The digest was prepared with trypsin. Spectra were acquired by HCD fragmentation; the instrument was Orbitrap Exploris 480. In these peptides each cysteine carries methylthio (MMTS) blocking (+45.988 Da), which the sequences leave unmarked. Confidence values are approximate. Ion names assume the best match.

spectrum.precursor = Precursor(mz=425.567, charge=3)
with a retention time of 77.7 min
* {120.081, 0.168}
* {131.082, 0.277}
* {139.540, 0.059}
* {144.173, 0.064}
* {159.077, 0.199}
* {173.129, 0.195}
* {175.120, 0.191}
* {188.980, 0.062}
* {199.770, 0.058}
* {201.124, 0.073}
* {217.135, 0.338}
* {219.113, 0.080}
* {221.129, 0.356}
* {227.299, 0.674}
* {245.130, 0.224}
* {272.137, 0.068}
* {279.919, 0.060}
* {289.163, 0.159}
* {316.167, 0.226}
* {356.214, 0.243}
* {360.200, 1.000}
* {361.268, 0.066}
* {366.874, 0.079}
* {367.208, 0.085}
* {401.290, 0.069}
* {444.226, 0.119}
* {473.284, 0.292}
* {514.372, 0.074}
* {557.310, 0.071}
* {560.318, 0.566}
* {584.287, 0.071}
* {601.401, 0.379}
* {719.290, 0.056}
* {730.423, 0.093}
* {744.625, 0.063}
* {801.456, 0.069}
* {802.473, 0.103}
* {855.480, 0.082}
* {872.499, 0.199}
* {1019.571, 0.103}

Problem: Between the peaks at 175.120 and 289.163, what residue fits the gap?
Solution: The step is 114.043; asparagine (N) has residue mass 114.043 and matches it.

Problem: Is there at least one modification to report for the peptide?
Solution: The answer is no.

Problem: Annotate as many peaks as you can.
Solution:
ion	m/z
y1	175.120
y2	289.163
y3	360.200
y4	473.284
y5	560.318
y7	730.423
y8	801.456
y9	872.499
y10	1019.571
b2	159.077
y2-NH3	272.137
b7-H2O	584.287
a2	131.082
int(LS-CO)	173.129
int(LS)	201.124
int(PF-CO)	217.135
int(FA)	219.113
int(PF)	245.130
int(PFA)	316.167
int(PFAAG)	444.226
int(PFAAGL)	557.310
imm F	120.081

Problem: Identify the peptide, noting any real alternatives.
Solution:
  ASPFAAGLSLANR, probability 99%

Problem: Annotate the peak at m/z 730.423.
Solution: Peak at m/z 730.423, assigned y7: the last 7 residues (GLSLANR), charge 1+.

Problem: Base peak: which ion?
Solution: m/z 360.200 represents y3, namely the last 3 residues (ANR), charge 1+.